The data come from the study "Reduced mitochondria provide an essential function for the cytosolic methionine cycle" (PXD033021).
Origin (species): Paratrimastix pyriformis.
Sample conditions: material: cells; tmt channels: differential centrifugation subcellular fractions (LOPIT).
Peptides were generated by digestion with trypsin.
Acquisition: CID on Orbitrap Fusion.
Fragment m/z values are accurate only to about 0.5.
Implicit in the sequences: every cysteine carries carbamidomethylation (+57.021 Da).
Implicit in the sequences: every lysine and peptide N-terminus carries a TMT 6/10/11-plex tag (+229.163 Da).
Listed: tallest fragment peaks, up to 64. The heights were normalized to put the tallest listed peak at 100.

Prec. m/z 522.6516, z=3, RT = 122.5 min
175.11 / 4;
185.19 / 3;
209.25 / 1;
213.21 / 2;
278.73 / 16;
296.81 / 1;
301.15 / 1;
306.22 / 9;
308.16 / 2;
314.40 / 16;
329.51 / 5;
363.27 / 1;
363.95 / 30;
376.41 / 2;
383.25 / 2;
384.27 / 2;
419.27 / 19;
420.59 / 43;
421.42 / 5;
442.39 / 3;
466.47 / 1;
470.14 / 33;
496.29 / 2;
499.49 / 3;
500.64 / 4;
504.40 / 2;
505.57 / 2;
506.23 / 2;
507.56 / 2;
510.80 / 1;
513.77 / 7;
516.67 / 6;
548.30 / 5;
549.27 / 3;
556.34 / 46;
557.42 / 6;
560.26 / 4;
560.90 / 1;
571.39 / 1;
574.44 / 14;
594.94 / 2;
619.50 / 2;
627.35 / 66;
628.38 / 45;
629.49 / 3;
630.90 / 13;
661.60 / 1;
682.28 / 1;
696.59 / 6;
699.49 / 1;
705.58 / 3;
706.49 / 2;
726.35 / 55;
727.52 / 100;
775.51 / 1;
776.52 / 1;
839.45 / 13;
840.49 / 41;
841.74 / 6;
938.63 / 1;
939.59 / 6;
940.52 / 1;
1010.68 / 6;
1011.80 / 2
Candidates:
  VIGEVIVAHLMR (99%)
Mass error: +0.2 ppm
Intensity explained: 81%
Bonds covered: 9 of 11
Organism: Paratrimastix pyriformis
Order taken from the database: V1-I2, E4-V5
Annotation: 175.11 -> y1 +R | 306.22 -> y2 +M | 419.27 -> y3 +L | 556.34 -> y4 +H | 278.73 -> y4²⁺ | 627.35 -> y5 +A | 314.40 -> y5²⁺ | 726.35 -> y6 +V | 363.95 -> y6²⁺ | 839.45 -> y7 +I | 442.39 -> b2 +VI | 499.49 -> b3 +G | 727.52 -> b5 +EV | 840.49 -> b6 +I | 939.59 -> b7 +V | 1010.68 -> b8 +A | 574.44 -> b9²⁺ +H | 630.90 -> b10²⁺ +L | 696.59 -> b11²⁺ +M | 420.59 -> y7²⁺ or b6²⁺ | 470.14 -> y8²⁺ or b7²⁺ | 516.67 -> parent-H2O³⁺ | 557.42 -> y4 iso1 | 940.52 -> b7 iso1 | 1011.80 -> b8 iso1